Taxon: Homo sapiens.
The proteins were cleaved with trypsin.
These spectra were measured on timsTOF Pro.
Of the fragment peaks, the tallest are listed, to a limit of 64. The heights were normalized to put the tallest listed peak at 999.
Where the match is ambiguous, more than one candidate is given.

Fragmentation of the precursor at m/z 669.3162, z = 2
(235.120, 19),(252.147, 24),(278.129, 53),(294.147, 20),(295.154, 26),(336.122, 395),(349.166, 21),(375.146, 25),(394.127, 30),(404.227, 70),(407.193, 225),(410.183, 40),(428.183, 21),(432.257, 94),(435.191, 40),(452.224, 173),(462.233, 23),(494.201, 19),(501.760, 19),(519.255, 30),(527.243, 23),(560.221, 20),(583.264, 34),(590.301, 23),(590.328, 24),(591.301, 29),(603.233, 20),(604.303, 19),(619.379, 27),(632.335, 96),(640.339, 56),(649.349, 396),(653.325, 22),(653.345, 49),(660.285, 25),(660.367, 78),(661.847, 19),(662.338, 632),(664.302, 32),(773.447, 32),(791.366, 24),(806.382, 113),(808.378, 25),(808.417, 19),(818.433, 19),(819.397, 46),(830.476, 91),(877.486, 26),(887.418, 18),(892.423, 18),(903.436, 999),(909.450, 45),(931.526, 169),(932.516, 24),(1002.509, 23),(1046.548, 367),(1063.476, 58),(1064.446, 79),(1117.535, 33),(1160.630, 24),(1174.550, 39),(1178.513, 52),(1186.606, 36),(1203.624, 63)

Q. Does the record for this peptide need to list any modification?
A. Yes. Modification(s): propionamide on C6.

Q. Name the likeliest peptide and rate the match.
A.
#1 YGDVPC[+71.0371]LDQTR	confident

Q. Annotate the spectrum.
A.
| m/z | ion |
|---|---|
| 336.12 | b3 |
| 404.23 | y3 |
| 407.19 | a4 |
| 435.19 | b4 |
| 452.22 | y7++ |
| 501.76 | y8++ |
| 519.26 | y4 |
| 632.34 | y5 |
| 806.38 | y6 |
| 903.44 | y7 |
| 1002.51 | y8 |
| 1117.54 | y9 |
| 1174.55 | y10 |

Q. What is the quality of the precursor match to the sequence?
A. Calc. m/z 669.3114, error +7.2 ppm.

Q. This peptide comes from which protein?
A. Tyrosine-protein phosphatase non-receptor type 9 (PTPN9, P43378), residues 333 to 343.